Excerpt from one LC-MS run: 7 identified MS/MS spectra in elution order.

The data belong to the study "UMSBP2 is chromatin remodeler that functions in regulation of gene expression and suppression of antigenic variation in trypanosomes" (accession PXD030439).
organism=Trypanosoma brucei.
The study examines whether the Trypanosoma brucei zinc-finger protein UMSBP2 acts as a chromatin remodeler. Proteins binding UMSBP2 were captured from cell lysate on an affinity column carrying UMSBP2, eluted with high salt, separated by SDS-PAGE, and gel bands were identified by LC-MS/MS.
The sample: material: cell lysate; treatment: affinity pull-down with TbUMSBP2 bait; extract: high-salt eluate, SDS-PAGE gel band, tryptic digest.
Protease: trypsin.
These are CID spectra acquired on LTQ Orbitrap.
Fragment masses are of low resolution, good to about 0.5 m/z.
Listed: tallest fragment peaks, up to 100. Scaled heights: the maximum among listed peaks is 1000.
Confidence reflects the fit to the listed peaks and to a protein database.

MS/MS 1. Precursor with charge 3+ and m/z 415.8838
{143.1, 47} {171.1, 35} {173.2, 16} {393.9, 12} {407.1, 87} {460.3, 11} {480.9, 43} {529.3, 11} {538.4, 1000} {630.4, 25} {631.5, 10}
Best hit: GIDGKDEAIEAK 0.90
Share of listed intensity explained: 88% | Backbone bonds with an ion: 3 of 11 | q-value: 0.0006
Annotated peaks:
y4 460.3
y9^2 480.9
y10^2 538.4
b2 171.1
a2 143.1

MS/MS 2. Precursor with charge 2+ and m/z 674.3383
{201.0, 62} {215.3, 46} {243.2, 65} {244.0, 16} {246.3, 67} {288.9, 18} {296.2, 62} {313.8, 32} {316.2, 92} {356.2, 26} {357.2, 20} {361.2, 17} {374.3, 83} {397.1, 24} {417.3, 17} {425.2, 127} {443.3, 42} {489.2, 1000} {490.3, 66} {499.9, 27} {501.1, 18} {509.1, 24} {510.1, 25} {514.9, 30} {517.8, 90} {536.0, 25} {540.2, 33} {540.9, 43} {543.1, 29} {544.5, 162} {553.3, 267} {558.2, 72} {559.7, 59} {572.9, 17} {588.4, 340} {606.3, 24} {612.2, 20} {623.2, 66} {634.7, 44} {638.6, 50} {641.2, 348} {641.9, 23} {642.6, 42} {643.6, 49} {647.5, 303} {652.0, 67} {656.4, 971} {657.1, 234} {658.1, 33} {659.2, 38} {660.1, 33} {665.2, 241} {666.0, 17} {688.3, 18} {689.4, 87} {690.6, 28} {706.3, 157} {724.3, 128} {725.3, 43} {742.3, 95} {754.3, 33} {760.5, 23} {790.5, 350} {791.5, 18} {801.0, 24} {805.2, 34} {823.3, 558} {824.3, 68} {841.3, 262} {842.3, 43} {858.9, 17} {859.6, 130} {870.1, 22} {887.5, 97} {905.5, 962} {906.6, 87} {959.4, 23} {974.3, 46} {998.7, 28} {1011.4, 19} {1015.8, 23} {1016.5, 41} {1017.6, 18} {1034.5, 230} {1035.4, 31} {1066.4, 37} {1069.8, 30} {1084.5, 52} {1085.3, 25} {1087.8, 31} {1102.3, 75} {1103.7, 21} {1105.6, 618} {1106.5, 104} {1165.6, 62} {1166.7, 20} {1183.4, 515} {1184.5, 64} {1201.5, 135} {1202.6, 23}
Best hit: EIAEDTTVDQVK 0.99
Share of listed intensity explained: 55% | Backbone bonds with an ion: 10 of 11 | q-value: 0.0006
Annotated peaks:
y2 246.3
y3 374.3
y4 489.2
y5 588.4
y6 689.4
y7 790.5
y8 905.5
y9 1034.5
y9^2 517.8
y10 1105.6
y10^2 553.3
b2 243.2
b4 443.3
b5 558.2
b7 760.5
b8 859.6
b11 1201.5
y3-18 356.2
y8-18 887.5
y9-18 1016.5
y10-18^2 544.5
b3-18 296.2
b4-18 425.2
b5-18 540.2
b6-18 641.2
b7-18 742.3
b10-18 1084.5
p-18^2 665.2
y4 isotope 490.3
y6 isotope 690.6
y7 isotope 791.5
y8 isotope 906.6
y9-18 isotope 1017.6
y9 isotope 1035.4
b10-18 isotope 1085.3
y10 isotope 1106.5
b11 isotope 1202.6

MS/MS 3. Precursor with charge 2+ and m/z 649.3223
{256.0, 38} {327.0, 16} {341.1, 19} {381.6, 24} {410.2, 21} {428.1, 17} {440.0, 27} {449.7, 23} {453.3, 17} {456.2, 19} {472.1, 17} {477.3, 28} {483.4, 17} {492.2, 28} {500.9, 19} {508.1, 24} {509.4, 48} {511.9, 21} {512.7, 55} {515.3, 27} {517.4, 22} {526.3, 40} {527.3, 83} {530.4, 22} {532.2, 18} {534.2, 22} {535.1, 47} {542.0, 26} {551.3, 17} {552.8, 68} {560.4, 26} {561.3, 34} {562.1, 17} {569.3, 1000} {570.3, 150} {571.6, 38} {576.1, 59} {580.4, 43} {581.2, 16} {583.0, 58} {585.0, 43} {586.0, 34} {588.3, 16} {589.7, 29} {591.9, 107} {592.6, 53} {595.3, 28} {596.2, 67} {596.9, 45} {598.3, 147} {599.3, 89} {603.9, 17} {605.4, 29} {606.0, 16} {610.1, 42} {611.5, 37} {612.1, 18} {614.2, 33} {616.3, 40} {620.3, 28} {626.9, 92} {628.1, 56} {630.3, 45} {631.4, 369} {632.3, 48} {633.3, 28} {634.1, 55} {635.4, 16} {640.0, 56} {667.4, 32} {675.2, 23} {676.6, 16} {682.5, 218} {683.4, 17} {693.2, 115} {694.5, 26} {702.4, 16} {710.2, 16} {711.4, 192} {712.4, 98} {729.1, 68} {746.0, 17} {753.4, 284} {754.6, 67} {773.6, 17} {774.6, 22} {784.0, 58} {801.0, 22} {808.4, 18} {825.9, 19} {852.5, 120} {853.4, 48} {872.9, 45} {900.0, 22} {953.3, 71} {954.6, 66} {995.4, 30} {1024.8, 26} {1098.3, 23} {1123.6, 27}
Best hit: DGTATVAIPHC[Carbamidomethyl]R 0.99
Share of listed intensity explained: 44% | Backbone bonds with an ion: 6 of 11 | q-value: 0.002
Annotated peaks:
y4 569.3
y5 682.5
y6 753.4
y7 852.5
y11^2 591.9
b7 616.3
b11 1123.6
b3-18 256.0
b6-18 527.3
b7-18 598.3
b8-18 711.4
y4 isotope 570.3
y5 isotope 683.4
b8-18 isotope 712.4
y7 isotope 853.4

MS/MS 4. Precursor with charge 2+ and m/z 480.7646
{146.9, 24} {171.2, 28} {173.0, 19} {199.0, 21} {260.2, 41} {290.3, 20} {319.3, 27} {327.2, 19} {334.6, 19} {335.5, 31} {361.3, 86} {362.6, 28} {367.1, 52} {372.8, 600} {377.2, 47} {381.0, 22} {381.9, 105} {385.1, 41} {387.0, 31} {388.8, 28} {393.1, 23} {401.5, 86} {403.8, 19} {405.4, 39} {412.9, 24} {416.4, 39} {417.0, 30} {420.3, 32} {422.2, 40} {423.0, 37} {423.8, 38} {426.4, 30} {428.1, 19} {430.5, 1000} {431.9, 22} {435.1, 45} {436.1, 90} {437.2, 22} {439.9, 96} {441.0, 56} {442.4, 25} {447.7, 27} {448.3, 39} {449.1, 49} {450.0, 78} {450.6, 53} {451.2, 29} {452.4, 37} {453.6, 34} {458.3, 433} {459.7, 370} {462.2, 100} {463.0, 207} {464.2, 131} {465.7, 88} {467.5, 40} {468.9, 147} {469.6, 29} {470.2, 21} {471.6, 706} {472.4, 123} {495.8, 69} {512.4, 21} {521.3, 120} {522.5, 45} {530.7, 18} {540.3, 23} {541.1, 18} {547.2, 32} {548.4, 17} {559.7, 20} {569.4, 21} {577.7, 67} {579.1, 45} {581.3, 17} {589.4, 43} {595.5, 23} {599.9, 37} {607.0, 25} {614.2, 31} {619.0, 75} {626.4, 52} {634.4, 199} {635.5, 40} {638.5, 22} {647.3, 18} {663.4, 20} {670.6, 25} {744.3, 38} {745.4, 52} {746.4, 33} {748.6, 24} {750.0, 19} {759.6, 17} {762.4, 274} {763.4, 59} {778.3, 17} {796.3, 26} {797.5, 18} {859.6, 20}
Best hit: TPQLC[Carbamidomethyl]TLK 0.99
Share of listed intensity explained: 44% | Backbone bonds with an ion: 6 of 7 | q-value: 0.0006
Annotated peaks:
y2 260.2
y3 361.3
y4 521.3
y5 634.4
y6 762.4
y6^2 381.9
y7^2 430.5
b2 199.0
y6-18^2 372.8
a2 171.2
p-18^2 471.6
y4 isotope 522.5
y5 isotope 635.5
y6 isotope 763.4

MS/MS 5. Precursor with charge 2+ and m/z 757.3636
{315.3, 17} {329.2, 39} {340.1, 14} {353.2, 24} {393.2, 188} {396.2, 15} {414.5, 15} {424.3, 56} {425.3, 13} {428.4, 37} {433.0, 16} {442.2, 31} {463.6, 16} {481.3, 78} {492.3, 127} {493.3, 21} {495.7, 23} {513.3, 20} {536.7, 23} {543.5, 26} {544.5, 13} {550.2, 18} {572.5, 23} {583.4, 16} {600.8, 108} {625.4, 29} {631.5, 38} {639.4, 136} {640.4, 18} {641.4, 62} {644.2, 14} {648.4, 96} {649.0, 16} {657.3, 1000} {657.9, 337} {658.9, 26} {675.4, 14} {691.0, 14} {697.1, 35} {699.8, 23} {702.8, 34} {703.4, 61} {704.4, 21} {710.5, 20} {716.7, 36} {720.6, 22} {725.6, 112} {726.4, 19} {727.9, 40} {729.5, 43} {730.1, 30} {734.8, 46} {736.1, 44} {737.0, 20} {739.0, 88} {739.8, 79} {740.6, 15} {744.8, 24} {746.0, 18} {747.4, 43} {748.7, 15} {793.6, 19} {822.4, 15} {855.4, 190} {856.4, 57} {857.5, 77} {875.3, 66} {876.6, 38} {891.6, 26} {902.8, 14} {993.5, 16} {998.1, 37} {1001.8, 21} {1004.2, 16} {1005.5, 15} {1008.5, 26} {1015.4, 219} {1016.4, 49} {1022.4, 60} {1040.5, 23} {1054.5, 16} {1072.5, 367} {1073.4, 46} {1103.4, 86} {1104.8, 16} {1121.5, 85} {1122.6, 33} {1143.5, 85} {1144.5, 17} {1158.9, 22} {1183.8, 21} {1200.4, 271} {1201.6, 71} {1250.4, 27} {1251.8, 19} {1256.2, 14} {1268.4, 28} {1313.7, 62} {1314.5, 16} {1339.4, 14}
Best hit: TVLGAGC[Carbamidomethyl]SEFVM[Oxidation]AR 0.99
Share of listed intensity explained: 64% | Backbone bonds with an ion: 10 of 13 | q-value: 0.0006
Annotated peaks:
y3 393.2
y4 492.3
y5 639.4
y7 855.4
y8 1015.4
y9 1072.5
y9^2 536.7
y10 1143.5
y11 1200.4
y11^2 600.8
y12 1313.7
y12^2 657.3
b5 442.2
b9 875.3
b10 1022.4
b11 1121.5
b12 1268.4
y12-18^2 648.4
b4-18 353.2
b5-18 424.3
b6-18 481.3
b7-18 641.4
b11-18 1103.4
b12-18 1250.4
b5-18 isotope 425.3
y4 isotope 493.3
y5 isotope 640.4
y7 isotope 856.4
y8 isotope 1016.4
y9 isotope 1073.4
b11 isotope 1122.6
y10 isotope 1144.5
y11 isotope 1201.6
y12 isotope 1314.5

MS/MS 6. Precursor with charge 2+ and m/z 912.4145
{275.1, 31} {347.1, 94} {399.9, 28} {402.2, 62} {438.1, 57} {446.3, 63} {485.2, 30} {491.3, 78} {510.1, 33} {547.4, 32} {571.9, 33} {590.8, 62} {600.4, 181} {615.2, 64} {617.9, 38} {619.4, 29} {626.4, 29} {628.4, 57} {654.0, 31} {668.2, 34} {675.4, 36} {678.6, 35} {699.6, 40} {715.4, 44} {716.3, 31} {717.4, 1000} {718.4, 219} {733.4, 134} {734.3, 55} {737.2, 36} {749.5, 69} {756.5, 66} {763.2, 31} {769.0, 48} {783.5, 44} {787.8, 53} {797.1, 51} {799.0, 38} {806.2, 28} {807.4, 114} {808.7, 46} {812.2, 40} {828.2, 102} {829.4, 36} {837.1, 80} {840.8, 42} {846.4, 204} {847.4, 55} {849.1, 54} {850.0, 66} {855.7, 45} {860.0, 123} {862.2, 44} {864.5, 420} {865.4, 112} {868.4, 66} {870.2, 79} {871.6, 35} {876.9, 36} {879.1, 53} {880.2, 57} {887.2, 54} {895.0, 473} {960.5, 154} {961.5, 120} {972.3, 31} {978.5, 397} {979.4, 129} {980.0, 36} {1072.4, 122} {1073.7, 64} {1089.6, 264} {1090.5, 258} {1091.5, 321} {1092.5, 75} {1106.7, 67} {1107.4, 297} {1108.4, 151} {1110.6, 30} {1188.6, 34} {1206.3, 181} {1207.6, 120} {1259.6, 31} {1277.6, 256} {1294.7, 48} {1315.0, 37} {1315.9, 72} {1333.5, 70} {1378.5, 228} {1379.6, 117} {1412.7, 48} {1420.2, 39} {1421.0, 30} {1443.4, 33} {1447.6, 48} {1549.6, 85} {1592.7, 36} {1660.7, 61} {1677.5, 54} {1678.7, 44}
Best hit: C[Carbamidomethyl]ADVTADLNFPESEQK 0.99
Share of listed intensity explained: 58% | Backbone bonds with an ion: 11 of 15 | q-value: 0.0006
Annotated peaks:
y2 275.1
y4 491.3
y6 717.4
y7 864.5
y8 978.5
y9 1091.5
y10 1206.3
y11 1277.6
y12 1378.5
y14 1592.7
b3 347.1
b4 446.3
b5 547.4
b7 733.4
b8 846.4
b10 1107.4
b12 1333.5
b14 1549.6
y10-18 1188.6
y11-18 1259.6
b6-18 600.4
b7-18 715.4
b8-18 828.2
b10-18 1089.6
b15-17 1660.7
b9 or y8-18 960.5
y6 isotope 718.4
b7 isotope 734.3
y7 isotope 865.4
y8 isotope 979.4
y9 isotope 1092.5
b10 isotope 1108.4
y12 isotope 1379.6

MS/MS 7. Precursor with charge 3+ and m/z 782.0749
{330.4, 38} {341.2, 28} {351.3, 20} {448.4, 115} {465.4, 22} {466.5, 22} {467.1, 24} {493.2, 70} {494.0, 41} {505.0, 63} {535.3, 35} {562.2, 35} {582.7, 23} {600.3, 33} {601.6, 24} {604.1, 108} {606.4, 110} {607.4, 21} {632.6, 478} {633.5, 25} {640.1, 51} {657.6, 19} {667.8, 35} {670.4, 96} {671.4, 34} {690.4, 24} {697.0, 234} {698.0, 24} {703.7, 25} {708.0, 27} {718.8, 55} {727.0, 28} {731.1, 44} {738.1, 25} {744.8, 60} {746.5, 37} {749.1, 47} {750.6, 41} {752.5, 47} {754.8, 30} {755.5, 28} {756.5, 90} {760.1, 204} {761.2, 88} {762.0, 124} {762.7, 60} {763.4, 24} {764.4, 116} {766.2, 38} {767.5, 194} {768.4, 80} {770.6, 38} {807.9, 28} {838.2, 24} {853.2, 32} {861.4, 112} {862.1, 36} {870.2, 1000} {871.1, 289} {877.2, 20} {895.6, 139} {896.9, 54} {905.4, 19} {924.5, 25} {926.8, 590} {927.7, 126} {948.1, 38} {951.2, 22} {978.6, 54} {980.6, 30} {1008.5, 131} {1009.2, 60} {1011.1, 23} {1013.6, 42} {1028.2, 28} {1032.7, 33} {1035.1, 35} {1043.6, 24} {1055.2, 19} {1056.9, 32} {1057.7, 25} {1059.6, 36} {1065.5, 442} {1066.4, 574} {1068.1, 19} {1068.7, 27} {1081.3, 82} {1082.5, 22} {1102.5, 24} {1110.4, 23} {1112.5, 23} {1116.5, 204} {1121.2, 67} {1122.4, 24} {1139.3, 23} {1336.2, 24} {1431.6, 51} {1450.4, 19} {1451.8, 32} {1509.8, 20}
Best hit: ITDYLC[Carbamidomethyl]WEGPTIPKPVLEGR 0.99
Share of listed intensity explained: 49% | Backbone bonds with an ion: 10 of 19 | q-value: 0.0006
Annotated peaks:
y6 670.4
y8 895.6
y8^2 448.4
y11^2 604.1
y12^2 632.6
y13^2 697.0
y15^2 870.2
y16^2 926.8
y18^2 1065.5
y19^2 1116.5
b4 493.2
b5 606.4
b6 766.2
b8 1081.3
y15-17^2 or y15-18^2 861.4
y9 or y17^2 1008.5
b5 isotope 607.4
y6 isotope 671.4
b8 isotope 1082.5